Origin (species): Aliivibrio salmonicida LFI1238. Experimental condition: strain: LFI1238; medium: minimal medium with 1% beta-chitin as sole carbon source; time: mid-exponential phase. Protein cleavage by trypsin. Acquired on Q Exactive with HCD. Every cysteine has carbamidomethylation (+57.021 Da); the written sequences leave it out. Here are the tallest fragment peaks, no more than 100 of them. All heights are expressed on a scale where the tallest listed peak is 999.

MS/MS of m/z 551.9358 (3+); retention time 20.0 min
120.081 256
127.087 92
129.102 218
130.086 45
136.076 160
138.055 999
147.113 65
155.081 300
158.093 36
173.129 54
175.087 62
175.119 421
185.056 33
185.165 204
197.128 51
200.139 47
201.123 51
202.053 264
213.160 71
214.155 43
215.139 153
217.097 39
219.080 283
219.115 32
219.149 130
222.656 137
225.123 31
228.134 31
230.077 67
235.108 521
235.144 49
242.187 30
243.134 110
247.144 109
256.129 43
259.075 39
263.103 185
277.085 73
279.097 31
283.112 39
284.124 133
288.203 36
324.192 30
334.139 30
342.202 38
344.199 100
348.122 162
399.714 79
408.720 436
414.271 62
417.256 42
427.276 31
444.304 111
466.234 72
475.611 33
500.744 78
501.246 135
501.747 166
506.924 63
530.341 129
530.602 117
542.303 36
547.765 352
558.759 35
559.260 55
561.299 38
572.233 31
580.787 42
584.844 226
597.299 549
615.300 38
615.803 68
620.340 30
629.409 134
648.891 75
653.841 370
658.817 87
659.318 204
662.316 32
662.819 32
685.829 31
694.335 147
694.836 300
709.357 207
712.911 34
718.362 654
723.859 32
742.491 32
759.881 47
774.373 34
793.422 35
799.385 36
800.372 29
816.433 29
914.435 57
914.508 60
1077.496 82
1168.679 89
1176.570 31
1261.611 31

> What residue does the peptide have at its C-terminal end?
R, arginine.

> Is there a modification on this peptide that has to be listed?
Yes, list oxidation on M2.

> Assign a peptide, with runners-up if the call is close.
- AM(+15.99)EIVYDEQDLRR (confidence 0.99)

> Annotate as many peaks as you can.
136.076 imm Y
155.081 b_2-CH4SO
158.093 y_1-NH3
175.119 y_1
219.080 b_2
222.656 y_3++
284.124 b_3-CH4SO
324.192 internal EIV-H2O
342.202 internal EIV
344.199 y_5++
348.122 b_3
399.714 y_6-H2O++
408.720 y_6++
427.276 y_3-NH3
444.304 y_3
466.234 y_7++
530.602 precursor-CH4SO+++
542.303 y_4-NH3
547.765 y_8++
597.299 y_9++
653.841 y_10++
709.357 y_11-H2O++
718.362 y_11++
774.373 b_7-CH4SO
816.433 y_6
914.435 y_7-NH3
1077.496 y_8-NH3
1176.570 y_9-NH3
Probably co-isolated: VFIKPGTGNIVINKR (3+, m/z 552.67): b_2 247.144, y_3 417.256, y_4 530.341, y_5 629.409, y_6 742.491, b_9 914.508, y_11 1168.679